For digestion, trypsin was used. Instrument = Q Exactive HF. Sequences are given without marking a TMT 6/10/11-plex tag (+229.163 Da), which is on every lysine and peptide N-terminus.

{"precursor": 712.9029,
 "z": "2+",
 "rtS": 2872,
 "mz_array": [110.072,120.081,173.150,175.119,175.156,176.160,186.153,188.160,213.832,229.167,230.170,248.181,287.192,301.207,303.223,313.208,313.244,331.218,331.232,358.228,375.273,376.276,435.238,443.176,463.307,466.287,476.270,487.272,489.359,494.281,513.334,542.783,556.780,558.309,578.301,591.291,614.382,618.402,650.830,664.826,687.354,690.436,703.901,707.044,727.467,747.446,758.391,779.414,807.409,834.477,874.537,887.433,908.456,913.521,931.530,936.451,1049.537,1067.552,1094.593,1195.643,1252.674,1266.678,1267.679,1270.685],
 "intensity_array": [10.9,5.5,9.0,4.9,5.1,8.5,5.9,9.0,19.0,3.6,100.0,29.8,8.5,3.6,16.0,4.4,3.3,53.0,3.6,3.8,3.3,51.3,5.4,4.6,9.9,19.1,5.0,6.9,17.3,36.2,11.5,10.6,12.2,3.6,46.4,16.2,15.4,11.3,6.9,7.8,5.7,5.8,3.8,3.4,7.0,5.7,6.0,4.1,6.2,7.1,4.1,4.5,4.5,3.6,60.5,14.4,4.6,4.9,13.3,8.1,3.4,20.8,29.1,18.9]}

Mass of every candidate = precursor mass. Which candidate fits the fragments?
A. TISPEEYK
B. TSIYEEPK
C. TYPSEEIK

Candidate C.

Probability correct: 0.99
Peak labels:
y1: 376.276
y2: 489.359
y3: 618.402
y4: 747.446
y5: 834.477
y6: 931.530
y7: 1094.593
b1: 331.218
b2: 494.281
b5: 807.409
b6: 936.451
b7: 1049.537
y6-H2O: 913.521
b2-H2O: 476.270
a1: 303.223
a5: 779.414
a6: 908.456
prec-H2O++: 703.901
int(PSEE): 443.176
cleaved tag: 230.170
Likely interfering peptide: QAEEAEEQSNVNLSK, charge 3, m/z 712.04; its peaks: y2 463.307, b3 558.309, b4 687.354, y4 690.436, b5 758.391, b6 887.433